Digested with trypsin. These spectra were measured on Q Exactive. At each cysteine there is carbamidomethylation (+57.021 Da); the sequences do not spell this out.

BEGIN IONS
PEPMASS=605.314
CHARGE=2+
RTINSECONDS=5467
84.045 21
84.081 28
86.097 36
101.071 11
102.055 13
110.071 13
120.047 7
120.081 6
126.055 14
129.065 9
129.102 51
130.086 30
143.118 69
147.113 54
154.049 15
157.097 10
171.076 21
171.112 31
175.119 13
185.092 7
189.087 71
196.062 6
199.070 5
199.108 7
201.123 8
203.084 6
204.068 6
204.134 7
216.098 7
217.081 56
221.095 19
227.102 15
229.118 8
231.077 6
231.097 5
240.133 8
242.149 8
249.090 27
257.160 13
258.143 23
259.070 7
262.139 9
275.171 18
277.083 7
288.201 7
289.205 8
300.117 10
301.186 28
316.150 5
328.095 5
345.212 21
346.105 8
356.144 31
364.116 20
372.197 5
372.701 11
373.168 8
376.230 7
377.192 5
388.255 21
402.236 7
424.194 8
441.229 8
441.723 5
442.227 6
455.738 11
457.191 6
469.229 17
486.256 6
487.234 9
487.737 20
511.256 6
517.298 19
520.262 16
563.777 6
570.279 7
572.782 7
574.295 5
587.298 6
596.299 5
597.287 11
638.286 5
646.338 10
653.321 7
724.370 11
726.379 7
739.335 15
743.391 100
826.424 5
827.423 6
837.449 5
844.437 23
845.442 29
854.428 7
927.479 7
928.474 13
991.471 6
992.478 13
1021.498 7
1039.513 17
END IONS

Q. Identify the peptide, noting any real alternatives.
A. AVSDLANHTPGK 99%

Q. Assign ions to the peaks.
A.
84.081: imm K-NH3
86.097: imm L/I
110.071: imm H
129.102: y1-H2O
130.086: y1-NH3
143.118: a2
147.113: y1
171.112: b2
204.134: y2
240.133: b3-H2O
258.143: b3
301.186: y3
316.150: internal SDL
373.168: b4
402.236: y4
424.194: internal ANHT
486.256: b5
511.256: y10-H2O++
520.262: y10++
653.321: b7-H2O
724.370: y7
837.449: y8
1021.498: y10-H2O
1039.513: y10
Looks chimeric with: SEM[+15.9949]TPEELQK, 2+, precursor 604.28. Ions: b2 217.081, y2 275.171, b3 364.116, y3 388.255, y4 517.298, y5 646.338, y6 743.391, y7 844.437, y8 991.471